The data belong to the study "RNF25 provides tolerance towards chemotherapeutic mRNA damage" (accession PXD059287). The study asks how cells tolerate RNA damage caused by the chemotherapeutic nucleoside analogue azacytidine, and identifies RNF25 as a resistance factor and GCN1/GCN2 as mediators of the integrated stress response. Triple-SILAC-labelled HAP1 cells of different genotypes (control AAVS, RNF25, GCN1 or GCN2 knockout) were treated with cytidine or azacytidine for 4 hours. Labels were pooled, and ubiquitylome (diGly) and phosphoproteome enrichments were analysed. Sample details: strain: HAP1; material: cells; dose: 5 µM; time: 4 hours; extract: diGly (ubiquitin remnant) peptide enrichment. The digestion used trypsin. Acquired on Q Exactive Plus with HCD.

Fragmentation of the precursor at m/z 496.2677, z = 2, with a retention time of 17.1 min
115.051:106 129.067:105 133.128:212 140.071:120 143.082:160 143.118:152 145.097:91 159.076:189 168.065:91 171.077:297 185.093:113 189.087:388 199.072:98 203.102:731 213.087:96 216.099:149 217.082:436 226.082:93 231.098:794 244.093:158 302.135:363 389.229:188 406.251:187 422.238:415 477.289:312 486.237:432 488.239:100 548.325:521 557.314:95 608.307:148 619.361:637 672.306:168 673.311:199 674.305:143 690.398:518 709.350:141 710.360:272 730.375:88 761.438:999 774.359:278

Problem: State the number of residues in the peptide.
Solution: It contains 10 residues.

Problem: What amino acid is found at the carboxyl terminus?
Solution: R, arginine.

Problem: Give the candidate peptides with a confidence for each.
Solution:
1. TEAAAAAPQR[Label:13C(6)]: 0.99

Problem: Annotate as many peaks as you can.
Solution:
143.08	int(AA)
203.10	a2
213.09	b2-H2O
231.10	b2
302.14	b3
406.25	y3
477.29	y4
548.33	y5
619.36	y6
690.40	y7
761.44	y8

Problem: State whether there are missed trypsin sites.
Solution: Missed sites: 0.

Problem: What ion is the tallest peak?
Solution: The ion y8 accounts for m/z 761.438: the last 8 residues (AAAAAPQR), charge 1+.